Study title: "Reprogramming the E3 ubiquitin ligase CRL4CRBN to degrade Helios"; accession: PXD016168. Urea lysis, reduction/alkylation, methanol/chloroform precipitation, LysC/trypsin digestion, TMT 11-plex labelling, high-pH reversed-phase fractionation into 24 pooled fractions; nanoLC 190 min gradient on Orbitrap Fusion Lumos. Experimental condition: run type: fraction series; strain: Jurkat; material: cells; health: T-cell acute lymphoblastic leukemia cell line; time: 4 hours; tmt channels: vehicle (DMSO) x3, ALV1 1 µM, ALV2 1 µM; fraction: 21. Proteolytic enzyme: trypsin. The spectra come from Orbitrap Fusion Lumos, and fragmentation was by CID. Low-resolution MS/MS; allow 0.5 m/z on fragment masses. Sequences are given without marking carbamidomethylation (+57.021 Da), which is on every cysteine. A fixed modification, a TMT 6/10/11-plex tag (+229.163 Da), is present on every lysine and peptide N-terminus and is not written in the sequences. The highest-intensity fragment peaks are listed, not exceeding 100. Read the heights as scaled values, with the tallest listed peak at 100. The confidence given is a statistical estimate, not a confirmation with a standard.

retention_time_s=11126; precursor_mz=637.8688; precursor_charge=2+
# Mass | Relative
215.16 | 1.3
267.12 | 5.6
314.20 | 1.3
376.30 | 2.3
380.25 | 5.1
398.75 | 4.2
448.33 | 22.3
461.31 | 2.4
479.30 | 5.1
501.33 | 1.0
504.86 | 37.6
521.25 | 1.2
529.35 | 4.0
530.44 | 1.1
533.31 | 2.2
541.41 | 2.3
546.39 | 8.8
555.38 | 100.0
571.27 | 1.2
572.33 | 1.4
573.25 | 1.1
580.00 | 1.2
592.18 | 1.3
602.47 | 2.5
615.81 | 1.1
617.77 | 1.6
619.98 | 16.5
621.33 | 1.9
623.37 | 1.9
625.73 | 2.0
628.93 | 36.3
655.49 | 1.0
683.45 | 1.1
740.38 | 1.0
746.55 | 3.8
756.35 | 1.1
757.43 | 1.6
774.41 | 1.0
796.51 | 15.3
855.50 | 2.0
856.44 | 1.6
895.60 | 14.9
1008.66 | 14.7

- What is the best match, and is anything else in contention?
  ANNPGIVLTF [near certain]

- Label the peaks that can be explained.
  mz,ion
628.93,prec-H2O^2+
796.51,b6
895.60,b7
1008.66,b8
267.12,y2
380.25,y3
479.30,y4
529.35,b3
746.55,y7
461.31,y4-H2O
530.44,b3 isotope
683.45,b5

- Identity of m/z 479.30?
  That peak, m/z 479.30, is y4: the last 4 residues (VLTF), charge 1+.

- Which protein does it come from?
  Probable ATP-dependent RNA helicase DDX56 (DDX56, Q9NY93), residues 379 to 388.

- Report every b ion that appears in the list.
  b3, b5, b6, b7 and b8.

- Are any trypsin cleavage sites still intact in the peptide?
  None present.